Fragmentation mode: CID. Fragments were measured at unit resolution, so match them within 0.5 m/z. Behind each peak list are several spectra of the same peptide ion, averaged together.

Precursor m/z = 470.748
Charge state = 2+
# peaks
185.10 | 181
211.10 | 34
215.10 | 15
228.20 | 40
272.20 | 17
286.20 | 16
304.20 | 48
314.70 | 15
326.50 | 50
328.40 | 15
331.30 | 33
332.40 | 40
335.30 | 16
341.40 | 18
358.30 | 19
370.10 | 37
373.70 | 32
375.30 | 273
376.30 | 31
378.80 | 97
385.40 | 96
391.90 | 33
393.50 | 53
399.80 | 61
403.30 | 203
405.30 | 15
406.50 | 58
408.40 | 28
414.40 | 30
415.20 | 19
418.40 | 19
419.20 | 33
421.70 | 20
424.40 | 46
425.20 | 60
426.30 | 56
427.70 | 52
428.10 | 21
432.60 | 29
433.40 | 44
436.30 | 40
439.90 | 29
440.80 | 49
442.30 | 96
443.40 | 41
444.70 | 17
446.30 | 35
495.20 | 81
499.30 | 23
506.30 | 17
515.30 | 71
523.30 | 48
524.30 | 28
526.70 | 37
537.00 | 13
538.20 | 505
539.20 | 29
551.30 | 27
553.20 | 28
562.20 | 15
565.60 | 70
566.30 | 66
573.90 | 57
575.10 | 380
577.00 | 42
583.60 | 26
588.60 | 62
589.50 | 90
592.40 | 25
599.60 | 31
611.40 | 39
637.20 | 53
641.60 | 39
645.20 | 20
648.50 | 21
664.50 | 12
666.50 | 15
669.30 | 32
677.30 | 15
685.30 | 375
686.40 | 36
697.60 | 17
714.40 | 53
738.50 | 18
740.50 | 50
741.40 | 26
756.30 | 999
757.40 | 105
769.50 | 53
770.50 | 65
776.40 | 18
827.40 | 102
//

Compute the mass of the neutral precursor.
939.481 Da = 2 × (m/z − 1.00728).

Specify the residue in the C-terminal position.
That is arginine (R).

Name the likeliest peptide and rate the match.
LAAFYAER
P(correct): 0.99
Close rivals: none in contention

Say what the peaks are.
185.10 [b2], 228.20 [a3], 304.20 [y2], 375.30 [y3], 376.30 [y3 isotope], 378.80 [y6++], 403.30 [b4], 538.20 [y4], 539.20 [y4 isotope], 566.30 [b5], 685.30 [y5], 686.40 [y5 isotope], 756.30 [y6], 757.40 [y6 isotope], 827.40 [y7]